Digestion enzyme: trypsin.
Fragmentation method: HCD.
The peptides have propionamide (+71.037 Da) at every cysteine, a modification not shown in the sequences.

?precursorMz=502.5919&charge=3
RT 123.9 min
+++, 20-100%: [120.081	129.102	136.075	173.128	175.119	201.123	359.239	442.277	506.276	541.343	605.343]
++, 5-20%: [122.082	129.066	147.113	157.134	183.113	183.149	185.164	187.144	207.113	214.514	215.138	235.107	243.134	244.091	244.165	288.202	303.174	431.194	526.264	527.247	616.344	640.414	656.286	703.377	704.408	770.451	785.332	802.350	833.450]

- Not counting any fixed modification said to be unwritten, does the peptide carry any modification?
  Yes. Modification entry: oxidation on M11.

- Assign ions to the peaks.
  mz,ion
175.12,y1 +R
288.20,y2 +L
359.24,y3 +A
506.28,y4 +M[Oxidation]
605.34,y5 +V
303.17,y5(2+)
704.41,y6 +V
833.45,y7 +E
129.07,b2 +AG
431.19,b5 +NTS
802.35,b8 +LEE
442.28,y4-64
541.34,y5-64
640.41,y6-64
526.26,b6-18
527.25,b6-17
656.29,b7-17
785.33,b8-17

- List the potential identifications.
  AGNTSLEEVVM[Oxidation]ALR 99%

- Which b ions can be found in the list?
  b2, b5 and b8.